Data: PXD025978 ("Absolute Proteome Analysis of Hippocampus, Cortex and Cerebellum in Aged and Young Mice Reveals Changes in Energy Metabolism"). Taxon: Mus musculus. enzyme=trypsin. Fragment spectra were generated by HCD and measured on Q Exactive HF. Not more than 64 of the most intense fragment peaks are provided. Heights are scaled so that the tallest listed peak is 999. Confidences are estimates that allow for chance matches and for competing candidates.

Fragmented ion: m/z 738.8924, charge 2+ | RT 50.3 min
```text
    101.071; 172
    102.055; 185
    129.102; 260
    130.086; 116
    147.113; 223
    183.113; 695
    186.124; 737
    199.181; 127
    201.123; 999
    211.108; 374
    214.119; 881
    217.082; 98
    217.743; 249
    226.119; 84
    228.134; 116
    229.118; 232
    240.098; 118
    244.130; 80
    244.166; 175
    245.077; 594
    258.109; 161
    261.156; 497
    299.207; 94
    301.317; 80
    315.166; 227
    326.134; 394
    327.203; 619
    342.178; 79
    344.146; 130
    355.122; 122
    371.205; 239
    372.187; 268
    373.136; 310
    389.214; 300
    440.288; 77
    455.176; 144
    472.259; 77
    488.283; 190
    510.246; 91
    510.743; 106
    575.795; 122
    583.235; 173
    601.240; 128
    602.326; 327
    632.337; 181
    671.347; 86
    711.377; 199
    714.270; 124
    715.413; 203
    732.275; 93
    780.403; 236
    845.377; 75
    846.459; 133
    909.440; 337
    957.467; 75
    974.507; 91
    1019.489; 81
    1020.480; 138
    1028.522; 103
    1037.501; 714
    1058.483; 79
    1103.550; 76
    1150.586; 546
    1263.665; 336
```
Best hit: NVLIQESENFRK [secure]
Modifications: none
Formula: C64H105N19O21
Calculated monoisotopic mass: 1475.7732 Da
Error: -2.0 ppm
Organism: Mus musculus
Precursor neutral mass: 1475.770 Da
What each peak is: 101.071 immonium Q, 102.055 immonium E, 129.102 y1-H2O, 130.086 y1-NH3, 147.113 y1, 186.124 a2, 214.119 b2, 299.207 a3, 327.203 b3, 440.288 b4, 510.246 y8-H2O^2+, 510.743 y8-NH3^2+, 575.795 y9^2+, 632.337 y10^2+, 780.403 y6, 909.440 y7, 1019.489 y8-H2O, 1020.480 y8-NH3, 1037.501 y8, 1150.586 y9, 1263.665 y10